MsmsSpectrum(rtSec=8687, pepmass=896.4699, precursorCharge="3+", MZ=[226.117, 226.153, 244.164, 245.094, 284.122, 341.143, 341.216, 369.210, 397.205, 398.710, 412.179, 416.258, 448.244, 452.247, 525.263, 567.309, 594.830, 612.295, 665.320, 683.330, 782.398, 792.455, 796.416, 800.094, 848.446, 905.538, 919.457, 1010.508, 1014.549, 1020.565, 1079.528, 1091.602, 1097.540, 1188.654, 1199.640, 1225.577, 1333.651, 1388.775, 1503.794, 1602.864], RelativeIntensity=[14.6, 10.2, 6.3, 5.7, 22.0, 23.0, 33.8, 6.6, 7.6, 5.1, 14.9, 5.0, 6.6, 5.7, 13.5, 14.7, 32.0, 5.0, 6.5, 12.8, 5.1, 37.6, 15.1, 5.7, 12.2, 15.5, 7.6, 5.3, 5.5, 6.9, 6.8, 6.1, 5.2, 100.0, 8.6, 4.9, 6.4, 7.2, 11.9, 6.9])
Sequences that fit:
1. SAMPQDALSALVDSLPADIPKPEPPK - 0.90
Elemental formula: C119H195N29O39S; Monoisotopic mass: 2686.3888 Da; Intensity explained: 78%; Bond coverage: 12 of 25; Species: Sparus aurata; Neutral mass: 2686.388 Da; Order not shown by the fragments: S1-M3, P4-L11, S14-L15, P20-K21, P22-E23, P25-K26
Fragment matches:
1188.654 → y11
792.455 → y7
341.216 → y3
594.830 → y11^2+
341.143 → PQD internal
284.122 → PAD internal
905.538 → y8
412.179 → PQDA internal
567.309 → y5
226.117 → PQ internal
525.263 → PQDAL internal
1503.794 → y14
226.153 → y2-H2O
1199.640 → y23^2+
397.205 → LPAD internal
1388.775 → y13
1020.565 → y9
1602.864 → y15
369.210 → SLPA internal
244.164 → y2
1091.602 → y10
452.247 → y4-H2O
800.094 → y23^3+
612.295 → PQDALS internal

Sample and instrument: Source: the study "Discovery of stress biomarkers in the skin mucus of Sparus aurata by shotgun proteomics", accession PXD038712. Sample organism: Sparus aurata. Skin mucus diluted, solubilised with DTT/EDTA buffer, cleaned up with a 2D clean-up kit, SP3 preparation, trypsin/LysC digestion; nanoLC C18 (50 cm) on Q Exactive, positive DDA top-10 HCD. Conditions of this sample: material: skin mucus; treatment: hypoxia. The peptides result from digestion with trypsin. Data acquired on Q Exactive.